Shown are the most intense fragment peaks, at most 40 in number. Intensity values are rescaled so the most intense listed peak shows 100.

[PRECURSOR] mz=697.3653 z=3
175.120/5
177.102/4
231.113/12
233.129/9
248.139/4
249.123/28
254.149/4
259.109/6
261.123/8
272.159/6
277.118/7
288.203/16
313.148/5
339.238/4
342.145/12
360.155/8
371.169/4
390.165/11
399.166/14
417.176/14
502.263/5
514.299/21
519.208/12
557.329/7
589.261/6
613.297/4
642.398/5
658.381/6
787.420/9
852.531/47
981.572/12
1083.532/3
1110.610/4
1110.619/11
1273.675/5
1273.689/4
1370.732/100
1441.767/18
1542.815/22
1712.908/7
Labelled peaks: 175.120 is y1+; 288.203 is y2+; 514.299 is y4+; 642.398 is y5+; 852.531 is y7+; 981.572 is y8+; 1110.619 is y9+; 1273.675 is y10+; 1370.732 is y11+; 1441.767 is y12+; 1542.815 is y13+; 1712.908 is y15+; 277.118 is b2+; 259.109 is b2-H2O+; 360.155 is b3-H2O+; 417.176 is b4-H2O+; 249.123 is a2+; 233.129 is int(PY-CO); 254.149 is int(TGI-H2O); 261.123 is int(PY); 272.159 is int(TGI); 339.238 is int(PLK); 390.165 is int(PYE); 519.208 is int(PYEE)
Shortlist:
1) EFTGITAPYEEPLKPEIR | confident, 99%
Chemical formula: C96H148N22O30; Calculated mass: 2089.0732 Da; Intensity explained: 79%; Bonds covered: 13 of 17; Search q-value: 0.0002; Protein match: Adenylyl-sulfate kinase (BJF96_g7564, A0A2J8BWN4); Organism: Verticillium dahliae; Order taken from the database: E1-F2, G4-I5, P12-L13, P15-E16

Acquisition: Species: Verticillium dahliae JR2. Protease used: trypsin. The instrument used was Q Exactive HF. The peak lists were processed by MaxQuant, which moves fragments of known charge to their 1+ m/z.